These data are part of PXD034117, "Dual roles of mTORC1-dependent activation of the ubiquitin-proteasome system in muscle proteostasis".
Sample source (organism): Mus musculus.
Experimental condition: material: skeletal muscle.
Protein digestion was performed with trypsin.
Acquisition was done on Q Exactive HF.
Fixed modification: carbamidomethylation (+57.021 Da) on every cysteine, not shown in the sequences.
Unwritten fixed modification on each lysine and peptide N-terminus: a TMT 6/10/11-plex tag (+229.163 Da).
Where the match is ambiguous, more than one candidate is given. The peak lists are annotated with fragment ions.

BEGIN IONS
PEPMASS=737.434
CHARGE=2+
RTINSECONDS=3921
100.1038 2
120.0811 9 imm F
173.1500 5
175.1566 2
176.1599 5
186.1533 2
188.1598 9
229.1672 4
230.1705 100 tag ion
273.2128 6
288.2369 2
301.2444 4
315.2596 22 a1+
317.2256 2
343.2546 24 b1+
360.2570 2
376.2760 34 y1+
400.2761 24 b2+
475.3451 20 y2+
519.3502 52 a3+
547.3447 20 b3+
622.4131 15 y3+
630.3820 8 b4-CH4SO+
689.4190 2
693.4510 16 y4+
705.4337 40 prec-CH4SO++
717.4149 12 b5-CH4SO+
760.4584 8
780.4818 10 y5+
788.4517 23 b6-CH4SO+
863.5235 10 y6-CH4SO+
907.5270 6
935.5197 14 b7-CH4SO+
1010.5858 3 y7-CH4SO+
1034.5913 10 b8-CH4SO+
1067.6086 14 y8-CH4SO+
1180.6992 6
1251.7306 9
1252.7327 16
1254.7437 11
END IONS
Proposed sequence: LGFM(+15.99)SAFVK (confidence 0.99)
Modified residues: oxidation on M4
Calculated monoisotopic mass: 1472.8467 Da
Bonds covered: 8 of 8
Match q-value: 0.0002
Taxon: Mus musculus
Residues the ladder does not order: none